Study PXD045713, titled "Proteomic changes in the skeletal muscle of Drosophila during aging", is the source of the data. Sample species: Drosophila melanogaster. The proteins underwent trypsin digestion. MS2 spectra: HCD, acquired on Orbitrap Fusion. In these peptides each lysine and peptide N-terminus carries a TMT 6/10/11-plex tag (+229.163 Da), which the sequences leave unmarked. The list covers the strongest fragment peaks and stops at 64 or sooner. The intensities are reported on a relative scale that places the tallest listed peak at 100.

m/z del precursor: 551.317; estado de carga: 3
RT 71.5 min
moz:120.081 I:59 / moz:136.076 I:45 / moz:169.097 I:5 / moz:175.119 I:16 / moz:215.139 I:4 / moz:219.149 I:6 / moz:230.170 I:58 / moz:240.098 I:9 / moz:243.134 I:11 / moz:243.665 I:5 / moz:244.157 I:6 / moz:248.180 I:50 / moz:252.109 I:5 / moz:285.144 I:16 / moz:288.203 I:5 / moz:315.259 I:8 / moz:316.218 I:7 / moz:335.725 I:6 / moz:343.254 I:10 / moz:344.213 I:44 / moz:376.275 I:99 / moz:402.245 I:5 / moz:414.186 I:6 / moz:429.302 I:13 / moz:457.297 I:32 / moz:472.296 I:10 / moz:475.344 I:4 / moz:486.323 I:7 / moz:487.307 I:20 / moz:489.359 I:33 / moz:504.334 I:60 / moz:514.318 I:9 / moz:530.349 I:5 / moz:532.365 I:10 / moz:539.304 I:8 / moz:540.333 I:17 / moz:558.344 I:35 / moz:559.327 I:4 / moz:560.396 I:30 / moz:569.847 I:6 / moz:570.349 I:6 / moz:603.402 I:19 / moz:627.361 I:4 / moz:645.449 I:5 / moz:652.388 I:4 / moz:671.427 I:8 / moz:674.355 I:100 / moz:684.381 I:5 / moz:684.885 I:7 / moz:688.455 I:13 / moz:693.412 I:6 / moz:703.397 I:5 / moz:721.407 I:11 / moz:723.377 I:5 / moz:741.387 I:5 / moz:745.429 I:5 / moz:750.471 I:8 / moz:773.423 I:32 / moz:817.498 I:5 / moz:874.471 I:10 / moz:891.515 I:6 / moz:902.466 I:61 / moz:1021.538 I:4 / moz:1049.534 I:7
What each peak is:
376.275 → y1
504.334 → y2
603.402 → y3
750.471 → y4
343.254 → b1
472.296 → b2
559.327 → b3
674.355 → b4
773.423 → b5
902.466 → b6
1049.534 → b7
486.323 → y2-H2O
487.307 → y2-NH3
244.157 → y2-NH3²⁺
315.259 → a1
745.429 → a5
874.471 → a6
1021.538 → a7
120.081 → imm. F
230.170 → intact tag
Proposed peptides:
* IESDVEFVQK, probability 0.99
Calculated monoisotopic mass: 1650.9234 Da; Matched intensity: 52%